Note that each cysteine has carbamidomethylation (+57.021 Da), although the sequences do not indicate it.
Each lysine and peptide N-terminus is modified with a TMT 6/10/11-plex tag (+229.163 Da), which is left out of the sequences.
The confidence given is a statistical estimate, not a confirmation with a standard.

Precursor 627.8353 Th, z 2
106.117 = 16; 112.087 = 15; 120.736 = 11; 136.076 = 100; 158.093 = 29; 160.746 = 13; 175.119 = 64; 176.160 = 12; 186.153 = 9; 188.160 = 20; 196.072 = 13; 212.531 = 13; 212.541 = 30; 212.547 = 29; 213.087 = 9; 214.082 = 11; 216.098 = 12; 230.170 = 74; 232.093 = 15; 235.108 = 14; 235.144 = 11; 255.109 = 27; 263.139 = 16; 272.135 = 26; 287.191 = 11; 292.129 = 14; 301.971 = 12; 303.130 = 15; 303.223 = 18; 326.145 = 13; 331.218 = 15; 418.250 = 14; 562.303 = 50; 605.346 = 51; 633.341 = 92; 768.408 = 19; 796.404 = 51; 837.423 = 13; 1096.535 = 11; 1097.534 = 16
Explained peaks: 112.087 is immonium R-NH3, 136.076 is immonium Y, 158.093 is y1-NH3, 175.119 is y1, 214.082 is internal-SSG-H2O, 216.098 is internal-SGA, 230.170 is cleaved tag, 232.093 is internal-SSG, 235.108 is internal-AY, 235.144 is internal-YV-CO, 263.139 is internal-YV, 272.135 is y2-NH3, 292.129 is internal-GAY, 303.130 is internal-SSGA, 303.223 is a1, 331.218 is b1, 418.250 is b2, 562.303 is b4, 605.346 is a5, 633.341 is b5, 768.408 is a6, 796.404 is b6, 837.423 is y8
Leading candidate: TSSGAYVANR [0.99]
Formula: C50[13C]4H88N15[15N]O18
Monoisotopic mass: 1253.6567 Da
Precursor mass error: -0.5 ppm
Share of listed intensity explained: 74%
Bond coverage: 6 of 9
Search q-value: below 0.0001

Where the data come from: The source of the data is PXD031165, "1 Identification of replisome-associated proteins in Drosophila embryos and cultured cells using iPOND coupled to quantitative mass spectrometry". Taxonomy: Drosophila melanogaster. Sample details: material: whole embryos; time: 3-5 h after egg laying (post-MZT); extract: iPOND streptavidin pull-down of EdU-labelled nascent chromatin; multiplexed conditions: EdU pulse and thymidine chase replicates. The digest was prepared with trypsin. Fragmentation mode: HCD.